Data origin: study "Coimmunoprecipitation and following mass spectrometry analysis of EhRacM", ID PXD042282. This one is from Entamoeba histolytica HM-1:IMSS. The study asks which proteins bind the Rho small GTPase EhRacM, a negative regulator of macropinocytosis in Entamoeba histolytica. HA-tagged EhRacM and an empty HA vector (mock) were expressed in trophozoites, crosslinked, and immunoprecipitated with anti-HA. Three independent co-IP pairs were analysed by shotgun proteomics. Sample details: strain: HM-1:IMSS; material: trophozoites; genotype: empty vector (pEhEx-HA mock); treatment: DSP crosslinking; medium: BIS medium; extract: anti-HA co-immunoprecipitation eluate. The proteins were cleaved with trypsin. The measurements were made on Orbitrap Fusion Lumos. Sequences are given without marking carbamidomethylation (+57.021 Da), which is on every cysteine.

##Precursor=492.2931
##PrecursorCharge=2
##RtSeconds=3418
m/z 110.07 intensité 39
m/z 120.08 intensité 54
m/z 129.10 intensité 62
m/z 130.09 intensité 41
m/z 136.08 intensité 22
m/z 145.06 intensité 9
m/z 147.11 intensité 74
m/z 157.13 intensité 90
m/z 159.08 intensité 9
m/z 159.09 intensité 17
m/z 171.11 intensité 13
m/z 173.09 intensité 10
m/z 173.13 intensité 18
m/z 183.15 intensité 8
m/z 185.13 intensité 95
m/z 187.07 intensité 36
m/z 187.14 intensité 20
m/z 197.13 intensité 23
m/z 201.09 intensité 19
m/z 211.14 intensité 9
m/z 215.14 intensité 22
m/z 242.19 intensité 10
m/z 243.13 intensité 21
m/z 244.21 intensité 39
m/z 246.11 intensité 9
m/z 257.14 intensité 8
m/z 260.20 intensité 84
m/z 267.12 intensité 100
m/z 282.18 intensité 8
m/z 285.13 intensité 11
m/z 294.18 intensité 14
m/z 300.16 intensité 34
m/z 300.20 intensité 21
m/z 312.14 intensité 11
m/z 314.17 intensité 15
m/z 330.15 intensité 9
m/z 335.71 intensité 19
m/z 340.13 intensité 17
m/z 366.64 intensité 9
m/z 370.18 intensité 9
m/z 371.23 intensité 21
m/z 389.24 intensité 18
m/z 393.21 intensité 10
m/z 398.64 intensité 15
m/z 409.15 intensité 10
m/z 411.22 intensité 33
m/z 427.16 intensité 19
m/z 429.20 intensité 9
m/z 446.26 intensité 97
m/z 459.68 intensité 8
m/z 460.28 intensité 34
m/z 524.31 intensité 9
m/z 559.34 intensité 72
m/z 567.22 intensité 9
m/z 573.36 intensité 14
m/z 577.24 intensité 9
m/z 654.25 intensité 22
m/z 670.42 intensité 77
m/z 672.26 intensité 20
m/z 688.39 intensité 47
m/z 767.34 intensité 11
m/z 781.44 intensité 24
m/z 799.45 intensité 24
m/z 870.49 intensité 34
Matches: {"LAEPLAELK": "almost certain, 99%"}
Elemental formula: C45H78N10O14
Monoisotopic mass: 982.5699 Da
Intensity explained: 50%
Bond coverage: 8 of 8
Order taken from the database: none
Labelled peaks: 129.10 y1-H2O; 130.09 y1-NH3; 147.11 y1; 157.13 a2; 173.09 int AE-CO; 183.15 int PL-CO; 185.13 b2; 201.09 int AE; 211.14 int PL; 215.14 int EL-CO; 242.19 y2-H2O; 243.13 int EL; 260.20 y2; 282.18 int PLA; 314.17 b3; 335.71 y6^2; 371.23 y3-H2O; 389.24 y3; 393.21 b4-H2O; 411.22 b4; 460.28 y4; 524.31 b5; 573.36 y5; 670.42 y6; 781.44 y7-H2O; 799.45 y7; 870.49 y8